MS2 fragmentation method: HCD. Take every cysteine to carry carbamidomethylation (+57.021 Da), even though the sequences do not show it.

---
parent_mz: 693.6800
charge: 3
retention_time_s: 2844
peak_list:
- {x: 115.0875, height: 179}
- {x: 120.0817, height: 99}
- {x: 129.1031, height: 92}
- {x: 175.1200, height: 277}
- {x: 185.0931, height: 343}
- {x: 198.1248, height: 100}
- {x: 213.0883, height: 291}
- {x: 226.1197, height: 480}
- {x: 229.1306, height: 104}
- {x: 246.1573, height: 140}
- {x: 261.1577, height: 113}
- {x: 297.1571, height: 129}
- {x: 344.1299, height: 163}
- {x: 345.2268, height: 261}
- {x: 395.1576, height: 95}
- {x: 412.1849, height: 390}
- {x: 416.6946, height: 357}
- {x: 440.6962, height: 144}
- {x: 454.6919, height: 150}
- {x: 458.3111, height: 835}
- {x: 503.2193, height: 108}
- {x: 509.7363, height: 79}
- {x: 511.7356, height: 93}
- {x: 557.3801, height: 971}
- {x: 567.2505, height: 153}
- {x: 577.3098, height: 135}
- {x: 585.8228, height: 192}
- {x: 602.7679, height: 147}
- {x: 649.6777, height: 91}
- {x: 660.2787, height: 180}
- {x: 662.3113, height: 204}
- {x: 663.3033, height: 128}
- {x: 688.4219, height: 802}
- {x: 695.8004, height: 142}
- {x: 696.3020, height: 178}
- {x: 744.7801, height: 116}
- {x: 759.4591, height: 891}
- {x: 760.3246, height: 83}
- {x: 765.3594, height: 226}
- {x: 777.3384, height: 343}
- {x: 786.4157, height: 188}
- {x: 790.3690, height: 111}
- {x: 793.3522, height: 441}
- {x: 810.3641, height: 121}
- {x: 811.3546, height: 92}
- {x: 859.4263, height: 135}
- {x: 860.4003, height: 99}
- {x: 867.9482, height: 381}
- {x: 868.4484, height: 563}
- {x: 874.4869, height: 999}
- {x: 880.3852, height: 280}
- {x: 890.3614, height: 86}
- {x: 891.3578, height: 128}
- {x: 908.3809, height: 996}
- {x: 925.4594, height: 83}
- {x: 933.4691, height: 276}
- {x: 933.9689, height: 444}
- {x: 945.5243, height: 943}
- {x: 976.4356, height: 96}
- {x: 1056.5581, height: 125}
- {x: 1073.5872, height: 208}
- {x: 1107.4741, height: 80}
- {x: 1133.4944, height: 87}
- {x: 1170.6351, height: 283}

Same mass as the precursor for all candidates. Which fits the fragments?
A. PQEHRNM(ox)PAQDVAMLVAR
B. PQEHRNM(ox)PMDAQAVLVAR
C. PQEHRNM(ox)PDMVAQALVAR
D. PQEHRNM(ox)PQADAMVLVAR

PQEHRNM(ox)PQADAMVLVAR, listed as D. Matches (b and y ions) = 11 for A, 10 for B, 9 for C and 13 for D.

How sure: probable
Assigned peaks: {"y1": 175.12, "a2": 198.12, "b2": 226.12, "y2-NH3": 229.13, "y2": 246.16, "int PQA": 297.16, "y3": 345.23, "int PQAD": 412.18, "y4": 458.31, "y5": 557.38, "y11-NH3++": 577.31, "y11++": 585.82, "y6": 688.42, "y7": 759.46, "y8": 874.49, "y9": 945.52, "y10-NH3": 1056.56, "y10": 1073.59, "y11": 1170.64}